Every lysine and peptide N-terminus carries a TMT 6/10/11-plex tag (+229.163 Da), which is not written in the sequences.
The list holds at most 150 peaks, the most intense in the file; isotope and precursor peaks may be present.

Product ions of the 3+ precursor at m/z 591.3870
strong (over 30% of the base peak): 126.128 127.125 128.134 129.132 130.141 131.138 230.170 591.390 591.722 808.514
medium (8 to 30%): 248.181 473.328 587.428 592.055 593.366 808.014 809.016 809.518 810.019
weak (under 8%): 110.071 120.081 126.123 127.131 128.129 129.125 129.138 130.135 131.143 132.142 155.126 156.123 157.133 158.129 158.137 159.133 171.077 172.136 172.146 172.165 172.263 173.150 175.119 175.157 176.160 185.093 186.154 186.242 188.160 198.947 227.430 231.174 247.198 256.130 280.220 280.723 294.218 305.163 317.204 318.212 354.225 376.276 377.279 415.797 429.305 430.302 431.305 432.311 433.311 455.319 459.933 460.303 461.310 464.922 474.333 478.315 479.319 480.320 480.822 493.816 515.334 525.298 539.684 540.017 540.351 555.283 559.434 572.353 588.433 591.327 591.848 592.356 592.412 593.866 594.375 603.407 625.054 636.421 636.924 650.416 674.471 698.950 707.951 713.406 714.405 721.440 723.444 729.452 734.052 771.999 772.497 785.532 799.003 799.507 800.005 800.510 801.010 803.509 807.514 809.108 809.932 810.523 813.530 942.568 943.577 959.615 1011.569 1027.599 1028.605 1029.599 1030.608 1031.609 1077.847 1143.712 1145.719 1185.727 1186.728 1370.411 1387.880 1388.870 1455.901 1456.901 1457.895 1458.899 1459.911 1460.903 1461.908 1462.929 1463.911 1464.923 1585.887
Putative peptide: KPEEKPK (95%)
Formula: C70[13C]16H146N14[15N]4O20
Calculated mass: 1771.1379 Da
Precursor mass error: +0.7 ppm
Intensity explained: 67%
Bond coverage: 5 of 6
Measured neutral mass: 1771.139 Da
Fragment ions: tag reporter 126.123, tag reporter 126.128, tag reporter 127.125, tag reporter 127.131, tag reporter 128.129, tag reporter 128.134, tag reporter 129.125, tag reporter 129.132, tag reporter 129.138, tag reporter 130.135, tag reporter 130.141, tag reporter 131.138, tag reporter 131.143, tag reporter isotope 132.142, intact tag 230.170, intact tag isotope 231.174, b1++ 294.218, y1+ 376.276, y1+ isotope 377.279, y3++ 415.797, y2-H2O+ 455.319, y2+ 473.328, y2+ isotope 474.333, y4++ 480.320, y4++ isotope 480.822, a1+ 559.434, b1+ 587.428, b1+ isotope 588.433, precursor+++ 591.390, precursor+++ isotope 591.722, precursor+++ 2nd isotope 592.055, y6++ 593.366, y6++ isotope 593.866, b5++ 650.416, int PEEK 713.406, int PEEK isotope 714.405, a3+ 785.532, b3+ 813.530, b4+ 942.568, b4+ isotope 943.577, y6+ 1185.727, y6+ isotope 1186.728

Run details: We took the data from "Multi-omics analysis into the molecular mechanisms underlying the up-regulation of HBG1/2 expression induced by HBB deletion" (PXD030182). The sample is from Homo sapiens. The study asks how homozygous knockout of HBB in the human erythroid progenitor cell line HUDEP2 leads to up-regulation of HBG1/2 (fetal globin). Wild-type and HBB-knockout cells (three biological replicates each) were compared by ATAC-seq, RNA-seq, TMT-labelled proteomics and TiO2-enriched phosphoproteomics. The sample: strain: HUDEP2; material: cells; mixed conditions: wild type and HBB knockout. Proteins were cut into peptides with trypsin. MS instrument: LTQ Orbitrap | fragmentation: HCD.